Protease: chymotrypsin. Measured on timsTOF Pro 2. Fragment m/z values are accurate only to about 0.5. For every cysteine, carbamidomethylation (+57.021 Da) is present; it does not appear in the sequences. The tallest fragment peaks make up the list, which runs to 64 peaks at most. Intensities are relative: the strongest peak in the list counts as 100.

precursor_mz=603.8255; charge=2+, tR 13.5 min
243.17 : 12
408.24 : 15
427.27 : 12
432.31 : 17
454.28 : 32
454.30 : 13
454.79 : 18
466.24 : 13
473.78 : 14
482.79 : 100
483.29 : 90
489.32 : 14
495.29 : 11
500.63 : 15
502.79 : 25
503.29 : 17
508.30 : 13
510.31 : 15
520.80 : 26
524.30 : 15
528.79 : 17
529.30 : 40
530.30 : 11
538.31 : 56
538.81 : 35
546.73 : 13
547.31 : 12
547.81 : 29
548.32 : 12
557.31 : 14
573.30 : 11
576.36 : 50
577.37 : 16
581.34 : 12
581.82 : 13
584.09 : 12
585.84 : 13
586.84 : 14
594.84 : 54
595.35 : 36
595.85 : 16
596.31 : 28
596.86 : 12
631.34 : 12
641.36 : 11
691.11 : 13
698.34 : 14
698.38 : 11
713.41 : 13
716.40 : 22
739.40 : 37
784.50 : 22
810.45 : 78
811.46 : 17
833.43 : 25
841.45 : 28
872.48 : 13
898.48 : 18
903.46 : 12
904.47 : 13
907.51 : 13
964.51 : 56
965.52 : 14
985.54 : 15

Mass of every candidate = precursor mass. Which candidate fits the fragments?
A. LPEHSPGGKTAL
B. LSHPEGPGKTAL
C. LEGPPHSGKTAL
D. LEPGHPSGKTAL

C (LEGPPHSGKTAL). b and y ions matched to peaks: 7 for A, 8 for B, 15 for C and 12 for D.

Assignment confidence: 99%
Explained peaks:
243.17	b2
432.31	y4
454.28	y9²⁺
466.24	a5
482.79	y10²⁺
489.32	y5
538.31	b11²⁺ or y11-H2O²⁺
547.31	y11²⁺
576.36	y6
577.37	y6 iso1
594.84	precursor-H2O²⁺
631.34	b6
713.41	y7
810.45	y8
811.46	y8 iso1
903.46	b9
907.51	y9
964.51	y10
965.52	y10 iso1